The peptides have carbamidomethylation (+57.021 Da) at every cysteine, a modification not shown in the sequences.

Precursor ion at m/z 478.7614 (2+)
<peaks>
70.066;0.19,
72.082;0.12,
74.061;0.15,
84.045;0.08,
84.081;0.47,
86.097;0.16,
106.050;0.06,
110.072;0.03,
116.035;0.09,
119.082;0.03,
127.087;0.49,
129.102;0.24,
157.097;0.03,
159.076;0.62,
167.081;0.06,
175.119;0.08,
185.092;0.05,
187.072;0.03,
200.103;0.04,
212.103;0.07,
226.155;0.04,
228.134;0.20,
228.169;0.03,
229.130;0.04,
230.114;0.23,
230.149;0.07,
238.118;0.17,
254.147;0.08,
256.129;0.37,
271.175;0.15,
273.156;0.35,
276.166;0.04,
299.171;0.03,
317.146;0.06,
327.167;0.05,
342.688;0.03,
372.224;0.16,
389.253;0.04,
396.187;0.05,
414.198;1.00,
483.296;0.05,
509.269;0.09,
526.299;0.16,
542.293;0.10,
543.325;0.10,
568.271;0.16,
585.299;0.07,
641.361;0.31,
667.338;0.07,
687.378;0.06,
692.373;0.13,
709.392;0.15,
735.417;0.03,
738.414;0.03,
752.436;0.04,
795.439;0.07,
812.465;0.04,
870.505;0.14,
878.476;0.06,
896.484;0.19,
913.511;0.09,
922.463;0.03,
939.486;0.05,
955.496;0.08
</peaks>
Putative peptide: no confident match
Neutral mass: 955.508 Da

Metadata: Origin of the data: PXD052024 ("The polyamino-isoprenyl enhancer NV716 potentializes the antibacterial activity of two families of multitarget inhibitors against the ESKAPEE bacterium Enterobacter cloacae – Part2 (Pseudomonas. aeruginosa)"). Organism of origin: Pseudomonas aeruginosa BWHPSA046. The sample: strain: PAO1; material: total cell lysate; extract: streptavidin enrichment of desthiobiotin-clicked proteins. The proteins had been digested by trypsin. MS instrument: Q Exactive Plus. These are deconvoluted peaks, so an ion of higher charge, the precursor included, can appear at its 1+ m/z.